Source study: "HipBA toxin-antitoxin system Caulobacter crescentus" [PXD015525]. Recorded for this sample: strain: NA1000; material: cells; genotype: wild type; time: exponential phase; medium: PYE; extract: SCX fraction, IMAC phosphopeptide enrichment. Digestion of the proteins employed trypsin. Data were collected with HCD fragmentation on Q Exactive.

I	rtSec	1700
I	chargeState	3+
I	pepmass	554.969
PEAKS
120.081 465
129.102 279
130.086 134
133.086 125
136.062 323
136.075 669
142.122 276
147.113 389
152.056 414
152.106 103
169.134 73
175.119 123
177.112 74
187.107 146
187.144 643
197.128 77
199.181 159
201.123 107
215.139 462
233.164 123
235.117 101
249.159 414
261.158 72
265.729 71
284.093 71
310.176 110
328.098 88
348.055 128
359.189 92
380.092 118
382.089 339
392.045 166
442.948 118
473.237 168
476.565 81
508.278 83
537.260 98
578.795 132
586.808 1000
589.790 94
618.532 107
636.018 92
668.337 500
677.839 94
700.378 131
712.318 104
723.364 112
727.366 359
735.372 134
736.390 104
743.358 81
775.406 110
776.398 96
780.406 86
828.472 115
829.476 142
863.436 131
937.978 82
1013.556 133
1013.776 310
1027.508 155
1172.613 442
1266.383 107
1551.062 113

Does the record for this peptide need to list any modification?
No.

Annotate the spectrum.
120.081 [imm(F)]; 129.102 [y1-H2O]; 130.086 [y1-NH3]; 136.075 [imm(Y)]; 147.113 [y1]; 187.144 [a2]; 197.128 [b2-H2O]; 215.139 [b2]; 310.176 [y2]; 473.237 [y3]; 586.808 [y9²⁺]; 668.337 [y10²⁺]; 700.378 [int. PALRFD]; 775.406 [y12²⁺]; 1172.613 [y9]

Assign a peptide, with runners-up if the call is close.
LTLYPALRFDYYK, 0.99

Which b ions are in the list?
b2.